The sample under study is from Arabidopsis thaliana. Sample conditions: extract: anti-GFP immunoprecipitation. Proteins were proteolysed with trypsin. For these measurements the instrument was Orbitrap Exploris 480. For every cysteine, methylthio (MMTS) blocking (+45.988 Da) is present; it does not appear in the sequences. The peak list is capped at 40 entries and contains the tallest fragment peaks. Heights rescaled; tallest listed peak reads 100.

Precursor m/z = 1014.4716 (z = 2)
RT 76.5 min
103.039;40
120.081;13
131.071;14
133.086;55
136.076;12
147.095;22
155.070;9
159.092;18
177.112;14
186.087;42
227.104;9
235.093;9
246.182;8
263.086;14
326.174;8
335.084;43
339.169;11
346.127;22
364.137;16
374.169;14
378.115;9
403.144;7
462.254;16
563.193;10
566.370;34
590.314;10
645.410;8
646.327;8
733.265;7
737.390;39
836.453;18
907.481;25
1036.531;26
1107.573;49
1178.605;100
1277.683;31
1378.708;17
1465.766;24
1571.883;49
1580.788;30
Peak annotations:
y(2) +VK 246.182
y(4) +SE 462.254
y(5) +Q 590.314
y(6) +F 737.390
y(7) +V 836.453
y(8) +A 907.481
y(9) +E 1036.531
y(10) +A 1107.573
y(11) +A 1178.605
y(12) +V 1277.683
y(13) +T 1378.708
y(14) +S 1465.766
y(15) +D 1580.788
b(2) +AN 186.087
b(3) +C 335.084
b(5) +ID 563.193
b(7)-18 733.265
int CI-28 235.093
int CI 263.086
int CID 378.115
Imm-F 120.081
Interpretation: ANCIDSTVAAEAVFQSEVK
Conf.: 99%
Mods: only the fixed ones; Theoretical neutral mass: 2026.9340 Da; Precursor mass error: -2.6 ppm; Intensity explained: 59%; Cleavages seen: 15 of 18; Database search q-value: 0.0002; Order taken from the database: A1-N2, S16-E17, V18-K19